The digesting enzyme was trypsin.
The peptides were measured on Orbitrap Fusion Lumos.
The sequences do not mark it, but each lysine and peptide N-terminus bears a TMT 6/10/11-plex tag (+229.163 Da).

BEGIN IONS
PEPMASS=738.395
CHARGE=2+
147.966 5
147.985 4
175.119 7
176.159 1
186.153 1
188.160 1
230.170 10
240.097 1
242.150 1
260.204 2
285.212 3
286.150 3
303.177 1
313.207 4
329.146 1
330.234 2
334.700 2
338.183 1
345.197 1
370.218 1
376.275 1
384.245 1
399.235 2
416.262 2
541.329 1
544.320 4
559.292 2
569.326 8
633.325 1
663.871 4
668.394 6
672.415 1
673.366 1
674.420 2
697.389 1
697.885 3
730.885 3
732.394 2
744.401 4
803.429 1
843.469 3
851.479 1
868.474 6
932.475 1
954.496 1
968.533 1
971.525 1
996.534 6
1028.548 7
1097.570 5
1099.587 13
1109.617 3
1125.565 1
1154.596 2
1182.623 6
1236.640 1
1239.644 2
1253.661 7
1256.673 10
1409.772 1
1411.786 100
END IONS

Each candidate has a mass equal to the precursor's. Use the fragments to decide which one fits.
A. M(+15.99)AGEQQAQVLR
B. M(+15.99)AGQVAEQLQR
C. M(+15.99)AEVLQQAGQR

Answer B: M(+15.99)AGQVAEQLQR.

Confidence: 99%
Peak identities: 175.119 = y_1 | 230.170 = tag ion | 286.150 = y_2-17 | 303.177 = y_2 | 384.245 = b_2-64 | 399.235 = y_3-17 | 416.262 = y_3 | 544.320 = y_4 | 569.326 = b_4-64 | 633.325 = b_4 | 668.394 = b_5-64 | 673.366 = y_5 | 732.394 = b_5 | 744.401 = y_6 | 803.429 = b_6 | 843.469 = y_7 | 868.474 = b_7-64 | 932.475 = b_7 | 954.496 = y_8-17 | 971.525 = y_8 | 996.534 = b_8-64 | 1028.548 = y_9 | 1099.587 = y_10 | 1109.617 = b_9-64